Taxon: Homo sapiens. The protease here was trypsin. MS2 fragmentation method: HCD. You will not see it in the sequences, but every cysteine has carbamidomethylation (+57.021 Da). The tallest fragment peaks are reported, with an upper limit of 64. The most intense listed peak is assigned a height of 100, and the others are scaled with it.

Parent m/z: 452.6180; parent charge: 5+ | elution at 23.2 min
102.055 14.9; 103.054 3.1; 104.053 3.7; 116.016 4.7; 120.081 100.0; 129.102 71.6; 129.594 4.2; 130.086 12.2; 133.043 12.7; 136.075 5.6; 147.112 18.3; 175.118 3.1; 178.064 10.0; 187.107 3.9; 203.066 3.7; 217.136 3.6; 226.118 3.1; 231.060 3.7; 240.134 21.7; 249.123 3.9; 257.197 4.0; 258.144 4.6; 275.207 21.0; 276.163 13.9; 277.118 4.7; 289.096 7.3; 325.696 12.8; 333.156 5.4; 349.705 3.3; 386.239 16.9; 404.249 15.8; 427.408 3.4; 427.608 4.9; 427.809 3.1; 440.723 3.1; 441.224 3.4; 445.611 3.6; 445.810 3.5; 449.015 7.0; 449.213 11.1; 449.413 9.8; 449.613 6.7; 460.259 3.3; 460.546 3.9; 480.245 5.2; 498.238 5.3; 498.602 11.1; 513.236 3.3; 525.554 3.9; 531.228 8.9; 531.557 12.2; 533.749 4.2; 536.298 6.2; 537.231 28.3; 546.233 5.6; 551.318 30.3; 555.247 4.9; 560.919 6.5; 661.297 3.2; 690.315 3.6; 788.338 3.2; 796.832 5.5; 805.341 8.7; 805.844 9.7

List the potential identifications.
CQKEFEKDKADDDVFEKK
Probability: 0.99

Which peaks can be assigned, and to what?
147.112 y1
275.207 y2
404.249 y3
551.318 y4
276.163 y4^2
325.696 y5^2
440.723 y7^2
498.238 y8^2
289.096 b2
546.233 b4
690.315 b11^2
460.546 b11^3
805.341 b13^2
537.231 b13^3
129.102 y1-18
130.086 y1-17
257.197 y2-18
129.594 y2-17^2
386.239 y3-18
796.832 b13-17^2
133.043 a1
449.015 p-18^5
449.213 p-17^5
203.066 internal DD-28
231.060 internal DD
240.134 internal KE-18
249.123 internal EF-28
258.144 internal KE
277.118 internal EF
102.055 E immonium
120.081 F immonium
441.224 y7^2 M+1
449.413 p-17^5 M+1
449.613 p-17^5 M+2
805.844 b13^2 M+1